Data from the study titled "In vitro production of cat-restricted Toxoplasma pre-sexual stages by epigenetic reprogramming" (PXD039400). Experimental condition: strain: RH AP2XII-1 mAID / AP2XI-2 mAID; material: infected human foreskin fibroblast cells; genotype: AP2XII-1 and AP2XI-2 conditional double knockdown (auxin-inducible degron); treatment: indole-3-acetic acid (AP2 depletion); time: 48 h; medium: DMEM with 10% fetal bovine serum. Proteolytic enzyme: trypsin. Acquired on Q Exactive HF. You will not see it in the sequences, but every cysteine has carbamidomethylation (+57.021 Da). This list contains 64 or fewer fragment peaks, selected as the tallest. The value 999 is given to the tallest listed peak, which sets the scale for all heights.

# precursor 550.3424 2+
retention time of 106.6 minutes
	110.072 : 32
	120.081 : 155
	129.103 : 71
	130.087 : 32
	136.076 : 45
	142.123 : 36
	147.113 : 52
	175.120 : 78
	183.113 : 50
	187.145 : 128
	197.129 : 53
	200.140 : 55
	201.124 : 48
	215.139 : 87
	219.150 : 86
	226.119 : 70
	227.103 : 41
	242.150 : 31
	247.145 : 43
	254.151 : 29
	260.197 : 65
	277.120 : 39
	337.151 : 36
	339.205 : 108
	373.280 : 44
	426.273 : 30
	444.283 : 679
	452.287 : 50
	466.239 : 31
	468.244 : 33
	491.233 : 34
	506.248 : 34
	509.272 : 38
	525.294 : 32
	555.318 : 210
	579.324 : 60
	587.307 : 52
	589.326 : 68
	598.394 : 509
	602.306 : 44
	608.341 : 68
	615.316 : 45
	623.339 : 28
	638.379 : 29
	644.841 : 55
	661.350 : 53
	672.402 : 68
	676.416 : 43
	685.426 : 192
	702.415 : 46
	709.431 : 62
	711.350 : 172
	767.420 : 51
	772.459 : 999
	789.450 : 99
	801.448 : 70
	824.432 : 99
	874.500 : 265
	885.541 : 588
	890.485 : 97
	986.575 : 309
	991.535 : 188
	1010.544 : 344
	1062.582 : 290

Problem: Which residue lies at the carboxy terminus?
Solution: That is lysine (K).

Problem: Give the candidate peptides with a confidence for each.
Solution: LTISIQPSIK
How sure: 99%

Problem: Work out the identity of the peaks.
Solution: y1-H2O 129.10, y1-NH3 130.09, y1 147.11, int IS-H2O 183.11, a2 187.15, b2-H2O 197.13, int IS 201.12, b2 215.14, int QP 226.12, int IQ 242.15, y2 260.20, int IQP 339.21, y4-H2O 426.27, y4 444.28, y5-NH3 555.32, y6 685.43, y7 772.46, y8 885.54

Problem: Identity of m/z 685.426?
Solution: Ion: y6. m/z: 685.426. Corresponds to the last 6 residues (IQPSIK), charge 1+.

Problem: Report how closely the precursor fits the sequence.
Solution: With a calculated m/z of 550.3397, the error comes to +4.9 ppm.